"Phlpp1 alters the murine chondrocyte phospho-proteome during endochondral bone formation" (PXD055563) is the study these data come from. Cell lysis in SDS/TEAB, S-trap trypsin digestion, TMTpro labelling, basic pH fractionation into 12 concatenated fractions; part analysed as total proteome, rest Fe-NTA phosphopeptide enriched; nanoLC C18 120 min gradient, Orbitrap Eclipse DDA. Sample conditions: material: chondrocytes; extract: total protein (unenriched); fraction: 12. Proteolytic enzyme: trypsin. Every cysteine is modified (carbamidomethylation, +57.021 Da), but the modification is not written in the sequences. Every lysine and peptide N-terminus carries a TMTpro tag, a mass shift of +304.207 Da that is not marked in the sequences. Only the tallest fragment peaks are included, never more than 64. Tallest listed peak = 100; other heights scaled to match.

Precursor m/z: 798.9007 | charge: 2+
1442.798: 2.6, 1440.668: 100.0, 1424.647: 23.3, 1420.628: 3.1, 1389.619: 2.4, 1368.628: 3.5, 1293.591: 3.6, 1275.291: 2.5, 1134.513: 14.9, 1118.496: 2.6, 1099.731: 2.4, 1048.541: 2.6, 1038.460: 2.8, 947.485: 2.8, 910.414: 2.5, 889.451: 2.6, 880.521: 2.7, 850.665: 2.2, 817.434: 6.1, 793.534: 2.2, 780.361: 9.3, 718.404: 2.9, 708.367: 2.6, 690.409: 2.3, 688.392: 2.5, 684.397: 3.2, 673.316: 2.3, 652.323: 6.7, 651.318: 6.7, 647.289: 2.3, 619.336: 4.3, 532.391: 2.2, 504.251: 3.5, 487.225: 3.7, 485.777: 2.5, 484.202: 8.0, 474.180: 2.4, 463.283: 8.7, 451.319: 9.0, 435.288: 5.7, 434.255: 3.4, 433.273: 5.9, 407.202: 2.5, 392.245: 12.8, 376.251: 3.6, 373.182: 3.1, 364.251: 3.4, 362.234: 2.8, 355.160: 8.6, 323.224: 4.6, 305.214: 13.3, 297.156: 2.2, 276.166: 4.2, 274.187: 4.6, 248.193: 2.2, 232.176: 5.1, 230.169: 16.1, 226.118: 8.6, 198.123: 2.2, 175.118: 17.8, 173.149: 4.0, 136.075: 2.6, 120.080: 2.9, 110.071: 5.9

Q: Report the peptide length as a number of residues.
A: The peptide has 11 residues.

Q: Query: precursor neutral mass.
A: Evaluating 2 × (m/z − 1.00728) gives 1595.787 Da.

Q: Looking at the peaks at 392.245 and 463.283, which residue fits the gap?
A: They sit 71.038 apart, and that matches alanine (A) (residue mass 71.037).

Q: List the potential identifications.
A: SAPQEEFNNTR [0.99]

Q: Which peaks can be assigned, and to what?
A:
* 120.080 = imm. F
* 175.118 = y1
* 276.166 = y2
* 297.156 = internal APQ
* 305.214 = cleaved tag
* 355.160 = internal PQE
* 364.251 = a1
* 373.182 = y3-NH3
* 392.245 = b1
* 435.288 = a2
* 463.283 = b2
* 484.202 = internal PQEE
* 487.225 = y4-NH3
* 504.251 = y4
* 651.318 = y5
* 688.392 = b4
* 780.361 = y6
* 817.434 = b5
* 1134.513 = y9

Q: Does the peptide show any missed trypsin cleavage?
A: No.

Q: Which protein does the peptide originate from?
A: Rho guanine nucleotide exchange factor 5 (Arhgef5, E9Q7D5), residues 957 to 967.

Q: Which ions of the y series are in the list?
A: y1, y2, y4, y5, y6 and y9.